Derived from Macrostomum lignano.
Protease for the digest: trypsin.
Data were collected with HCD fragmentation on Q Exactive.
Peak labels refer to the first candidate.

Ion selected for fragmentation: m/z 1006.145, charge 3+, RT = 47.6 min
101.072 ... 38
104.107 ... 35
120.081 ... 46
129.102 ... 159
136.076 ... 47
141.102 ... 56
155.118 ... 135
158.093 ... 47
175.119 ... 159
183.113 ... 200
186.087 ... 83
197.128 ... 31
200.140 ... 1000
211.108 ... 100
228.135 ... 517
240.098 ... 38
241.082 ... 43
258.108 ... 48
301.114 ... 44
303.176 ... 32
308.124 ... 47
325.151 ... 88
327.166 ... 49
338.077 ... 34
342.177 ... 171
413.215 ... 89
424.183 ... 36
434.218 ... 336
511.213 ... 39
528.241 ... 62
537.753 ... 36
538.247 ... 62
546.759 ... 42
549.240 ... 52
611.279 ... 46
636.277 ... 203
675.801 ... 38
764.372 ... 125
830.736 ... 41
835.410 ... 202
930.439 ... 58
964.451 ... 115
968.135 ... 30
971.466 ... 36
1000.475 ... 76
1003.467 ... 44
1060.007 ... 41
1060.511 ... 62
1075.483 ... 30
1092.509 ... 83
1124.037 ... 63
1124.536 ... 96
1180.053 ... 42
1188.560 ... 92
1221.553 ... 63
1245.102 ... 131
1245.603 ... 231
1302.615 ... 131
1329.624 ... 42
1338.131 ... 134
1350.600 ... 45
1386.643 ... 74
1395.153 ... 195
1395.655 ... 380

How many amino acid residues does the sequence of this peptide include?
Peptide length = 25 residues.

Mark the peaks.
175.119,y1
303.176,y2
434.218,y3
549.240,y4
636.277,y5
764.372,y6
835.410,y7
964.451,y8
1092.509,y9
546.759,y9++
1221.553,y10
611.279,y10++
1350.600,y11
675.801,y11++
1003.467,y16++
1060.007,y17++
1124.037,y18++
1188.560,y19++
1245.102,y20++
1302.615,y21++
1338.131,y22++
1395.153,y23++
930.439,y23+++
968.135,y24+++
228.135,b2
342.177,b3
413.215,b4
528.241,b5
158.093,y1-NH3
1075.483,y9-NH3
537.753,y9-H2O++
538.247,y9-NH3++
1180.053,y19-NH3++
1329.624,y22-NH3++
1386.643,y23-NH3++
211.108,b2-NH3
325.151,b3-NH3
511.213,b5-NH3
200.140,a2
1000.475,precursor-NH3+++
186.087,NA internal
240.098,EQ-H2O internal
258.108,EQ internal
301.114,NAD internal
101.072,imm(Q)
1060.511,y17++ isotope
1124.536,y18++ isotope
1245.603,y20++ isotope
1395.655,y23++ isotope

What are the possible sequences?
NLNADLEQLREQLEEEQEAKSDMQR - confident